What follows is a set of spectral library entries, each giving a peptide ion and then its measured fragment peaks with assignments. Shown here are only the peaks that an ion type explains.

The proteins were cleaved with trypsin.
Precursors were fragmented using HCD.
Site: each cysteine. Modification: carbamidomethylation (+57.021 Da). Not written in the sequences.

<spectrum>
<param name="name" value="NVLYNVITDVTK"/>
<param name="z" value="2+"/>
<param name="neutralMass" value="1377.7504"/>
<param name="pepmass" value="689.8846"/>
<mz_values>147.113 186.124 214.119 248.161 316.153 327.203 347.231 391.200 490.268 563.305 676.387 889.499 1052.564 1165.641</mz_values>
<intensity_values>29 100 52 8 18 20 8 7 7 21 14 25 28 26</intensity_values>
<ion>"y1+" "a2+" "b2+" "y2+" "int(TDV)" "b3+" "y3+" "int(LYN)" "b4+" "y5+" "y6+" "y8+" "y9+" "y10+"</ion>
</spectrum>
Est. probability: 0.99

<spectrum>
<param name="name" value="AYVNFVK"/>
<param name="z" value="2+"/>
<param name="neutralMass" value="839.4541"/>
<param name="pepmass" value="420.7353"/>
<mz_values>120.081 129.102 130.087 136.076 147.113 186.124 207.113 214.118 235.109 246.183 262.119 361.189 393.251 490.268 507.293 606.363 769.421</mz_values>
<intensity_values>28 35 14 100 19 18 62 16 11 7 6 19 6 4 11 32 7</intensity_values>
<ion>"imm(F)" "y1-H2O+" "y1-NH3+" "imm(Y)" "y1+" "int(VN-CO)" "a2+" "int(VN)" "b2+" "y2+" "int(NF)" "int(VNF)" "y3+" "y4-NH3+" "y4+" "y5+" "y6+"</ion>
</spectrum>
Est. probability: 0.99

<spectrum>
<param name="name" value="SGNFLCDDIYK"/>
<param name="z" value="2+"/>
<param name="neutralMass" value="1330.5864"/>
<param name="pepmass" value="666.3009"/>
<mz_values>145.061 147.113 201.124 229.119 231.111 259.104 274.121 310.177 378.177 391.092 406.176 423.263 504.177 538.289 653.315 813.345 926.435 1073.512</mz_values>
<intensity_values>28 62 20 10 14 71 13 48 18 38 20 15 35 18 32 100 80 20</intensity_values>
<ion>"b2+" "y1+" "int(DI-CO)" "int(DI)" "a3+" "b3+" "int(LC)" "y2+" "a4+" "int(CDD)" "b4+" "y3+" "int(LCDD)" "y4+" "y5+" "y6+" "y7+" "y8+"</ion>
</spectrum>
Est. probability: 0.99

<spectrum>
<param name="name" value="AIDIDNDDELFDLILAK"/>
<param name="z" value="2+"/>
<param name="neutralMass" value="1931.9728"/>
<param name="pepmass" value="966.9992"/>
<mz_values>157.134 185.129 199.180 201.123 218.150 227.175 229.119 230.077 300.156 331.235 344.149 444.318 489.275 557.400 672.435 819.498 932.589 1061.626 1176.640 1405.706 1520.752</mz_values>
<intensity_values>75 43 8 46 21 13 25 6 100 27 10 15 9 15 11 26 14 10 15 14 29</intensity_values>
<ion>"a2+" "b2+" "int(LI-CO)" "y2-NH3+" "y2+" "int(LI)" "int(ID)" "int(DN)" "b3+" "y3+" "int(DID)" "y4+" "int(LFDL)" "y5+" "y6+" "y7+" "y8+" "y9+" "y10+" "y12+" "y13+"</ion>
</spectrum>
Est. probability: 0.99